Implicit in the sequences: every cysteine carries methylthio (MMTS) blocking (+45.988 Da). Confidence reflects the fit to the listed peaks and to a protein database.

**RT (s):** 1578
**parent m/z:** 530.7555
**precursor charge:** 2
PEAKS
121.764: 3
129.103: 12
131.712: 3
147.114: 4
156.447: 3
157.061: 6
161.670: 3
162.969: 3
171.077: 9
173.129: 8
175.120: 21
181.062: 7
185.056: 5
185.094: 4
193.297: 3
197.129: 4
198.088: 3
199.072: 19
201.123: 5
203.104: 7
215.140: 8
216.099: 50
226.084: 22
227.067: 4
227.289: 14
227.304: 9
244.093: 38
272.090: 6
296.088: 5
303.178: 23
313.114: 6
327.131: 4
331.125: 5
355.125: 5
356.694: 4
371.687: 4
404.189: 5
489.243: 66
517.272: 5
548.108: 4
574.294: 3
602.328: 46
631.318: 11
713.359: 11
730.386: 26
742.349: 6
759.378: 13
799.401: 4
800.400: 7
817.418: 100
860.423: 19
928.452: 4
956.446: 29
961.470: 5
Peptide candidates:
1. NESQLGEQR | confident
Chemical formula: C41H69N15O18; Theoretical neutral mass: 1059.4945 Da; Precursor error: +1.8 ppm; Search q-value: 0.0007; Neutral mass: 1059.496 Da; Order not shown by the fragments: N1-E2, G6-E7
Identified fragments:
175.12,y1
216.10,a2
226.08,b2-H2O
227.07,b2-NH3
244.09,b2
303.18,y2
313.11,b3-H2O
331.13,b3
356.69,y6-H2O^2+
489.24,y4
602.33,y5
713.36,y6-NH3
730.39,y6
799.40,y7-H2O
817.42,y7
928.45,y8-H2O

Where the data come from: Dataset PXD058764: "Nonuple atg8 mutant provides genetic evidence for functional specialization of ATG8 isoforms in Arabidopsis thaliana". The sample was prepared from Arabidopsis thaliana. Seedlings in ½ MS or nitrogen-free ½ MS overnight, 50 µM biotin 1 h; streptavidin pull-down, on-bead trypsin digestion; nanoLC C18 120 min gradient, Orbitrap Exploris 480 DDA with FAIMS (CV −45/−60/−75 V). Experimental condition: strain: Col-0; material: seedlings, 7-day-old; extract: streptavidin pull-down of biotinylated proteins, on-bead trypsin digest. Proteins were cut into peptides with trypsin. Instrument = Orbitrap Exploris 480; fragmentation = HCD.